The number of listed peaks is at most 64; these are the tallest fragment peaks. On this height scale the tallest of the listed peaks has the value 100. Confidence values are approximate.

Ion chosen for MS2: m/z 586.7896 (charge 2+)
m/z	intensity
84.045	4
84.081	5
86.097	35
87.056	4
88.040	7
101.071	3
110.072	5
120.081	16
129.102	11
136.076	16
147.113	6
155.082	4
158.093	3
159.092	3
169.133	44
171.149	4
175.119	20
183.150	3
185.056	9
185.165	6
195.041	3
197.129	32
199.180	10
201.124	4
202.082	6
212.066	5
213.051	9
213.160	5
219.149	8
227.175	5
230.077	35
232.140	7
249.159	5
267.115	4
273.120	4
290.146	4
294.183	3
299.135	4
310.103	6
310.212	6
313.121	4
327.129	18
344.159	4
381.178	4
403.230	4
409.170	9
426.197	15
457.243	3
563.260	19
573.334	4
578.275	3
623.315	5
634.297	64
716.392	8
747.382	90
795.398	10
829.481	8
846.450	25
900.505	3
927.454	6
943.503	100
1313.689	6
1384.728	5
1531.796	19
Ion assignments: 86.10 is imm. L/I, 87.06 is imm. N, 88.04 is a1+, 158.09 is y1-NH3+, 169.13 is int. PV-CO, 175.12 is y1+, 185.17 is int. VI-CO, 197.13 is int. PV, 202.08 is a2+, 212.07 is b2-H2O+, 213.05 is b2-NH3+, 213.16 is int. VI, 230.08 is b2+, 273.12 is y2-NH3+, 290.15 is y2+, 299.14 is a3+, 310.10 is b3-NH3+, 310.21 is int. PVI, 327.13 is b3+, 403.23 is y3+, 409.17 is b4-NH3+, 426.20 is b4+, 563.26 is y4+, 578.28 is precursor-NH3++, 634.30 is y5+, 747.38 is y6+, 846.45 is y7+, 943.50 is y8+
Putative peptide: DNPVIAC[+57.0215]LDR
Estimated probability: 99%
Modifications: carbamidomethylation on C7; Elemental formula: C48H81N15O17S; Backbone bonds with an ion: 8 of 9; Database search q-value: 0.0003; Measured neutral mass: 1171.565 Da; Order not fixed by the main ion series: D1-N2

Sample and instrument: The sample was obtained from Arabidopsis thaliana. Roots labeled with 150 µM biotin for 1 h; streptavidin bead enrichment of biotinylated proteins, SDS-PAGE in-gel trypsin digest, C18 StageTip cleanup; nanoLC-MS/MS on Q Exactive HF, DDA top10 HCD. The sample: strain: Col-0; material: root; treatment: biotin 150 µM, 1 h; extract: streptavidin pull-down of biotinylated proteins. The proteins underwent trypsin digestion. Analysis was carried out on Q Exactive HF. Fragments with a clear isotope pattern were recalculated as singly charged ions.